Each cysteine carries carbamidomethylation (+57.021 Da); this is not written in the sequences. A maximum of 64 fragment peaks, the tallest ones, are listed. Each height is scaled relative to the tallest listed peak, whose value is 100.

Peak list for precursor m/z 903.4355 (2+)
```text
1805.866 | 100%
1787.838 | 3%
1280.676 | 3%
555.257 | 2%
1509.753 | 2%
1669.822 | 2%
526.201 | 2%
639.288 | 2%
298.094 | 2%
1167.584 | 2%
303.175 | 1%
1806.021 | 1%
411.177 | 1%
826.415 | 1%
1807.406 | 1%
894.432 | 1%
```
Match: HCLDLGGNLASIHDQR
Chance of being right: 90%
Mods: only the fixed ones | Theoretical neutral mass: 1804.8639 Da | Bond coverage: 7 of 15 | Observed mass: 1804.856 Da | Residues the ladder does not order: H1-C2, G6-L9, A10-I12, H13-D14, Q15-R16
Labelled peaks: y2 303.175, y4 555.257, y7 826.415, y11 1167.584, y12 1280.676, b2 298.094, b3 411.177, b4 526.201, b5 639.288, prec-H2O++ 894.432, prec 1805.866

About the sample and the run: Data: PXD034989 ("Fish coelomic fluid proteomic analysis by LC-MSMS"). Enzyme: trypsin. MS used: timsTOF Pro.